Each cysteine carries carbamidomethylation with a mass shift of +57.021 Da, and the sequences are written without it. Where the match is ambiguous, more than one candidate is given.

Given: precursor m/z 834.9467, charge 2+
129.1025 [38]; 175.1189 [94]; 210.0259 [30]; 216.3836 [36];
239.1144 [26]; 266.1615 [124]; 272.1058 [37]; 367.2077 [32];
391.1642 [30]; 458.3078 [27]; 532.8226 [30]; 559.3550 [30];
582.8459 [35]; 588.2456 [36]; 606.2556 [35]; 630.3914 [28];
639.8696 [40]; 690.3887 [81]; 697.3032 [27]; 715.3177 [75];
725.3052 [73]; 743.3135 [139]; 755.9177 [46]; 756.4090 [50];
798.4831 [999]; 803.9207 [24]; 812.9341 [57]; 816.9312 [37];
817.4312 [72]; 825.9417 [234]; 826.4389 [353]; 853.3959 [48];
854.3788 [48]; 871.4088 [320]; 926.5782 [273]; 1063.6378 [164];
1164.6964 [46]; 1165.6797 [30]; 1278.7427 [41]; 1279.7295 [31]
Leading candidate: GTMTNTHKPAATGIIR, probability 0.99
Modified residues: none; Elemental formula: C70H121N23O22S; Error: +0.7 ppm; Matched intensity: 86%; Backbone bonds with an ion: 11 of 15; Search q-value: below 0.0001; Order taken from the database: G1-T2, P9-A10, G13-I15
Marked peaks:
| m/z | ion |
|---|---|
| 175.1189 | y1 |
| 458.3078 | y4 |
| 559.3550 | y5 |
| 630.3914 | y6 |
| 798.4831 | y8 |
| 926.5782 | y9 |
| 1063.6378 | y10 |
| 582.8459 | y11++ |
| 639.8696 | y12++ |
| 690.3887 | y13++ |
| 755.9177 | y14++ |
| 391.1642 | b4 |
| 606.2556 | b6 |
| 743.3135 | b7 |
| 871.4088 | b8 |
| 272.1058 | b3-H2O |
| 588.2456 | b6-H2O |
| 725.3052 | b7-H2O |
| 853.3959 | b8-H2O |
| 854.3788 | b8-NH3 |
| 715.3177 | a7 |
| 825.9417 | prec-H2O++ |
| 826.4389 | prec-NH3++ |
| 239.1144 | int TH |
| 266.1615 | int HK |
| 367.2077 | int THK |

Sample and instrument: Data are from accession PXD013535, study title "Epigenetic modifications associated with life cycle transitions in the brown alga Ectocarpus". Taxonomy: Ectocarpus siliculosus. Recorded for this sample: strain: Ec32; material: histones from isolated nuclei; extract: acid-extracted histones, SDS-PAGE gel band, protease digest. Cleavage enzyme: trypsin. Note that the data were acquired on Q Exactive HF-X with HCD fragmentation.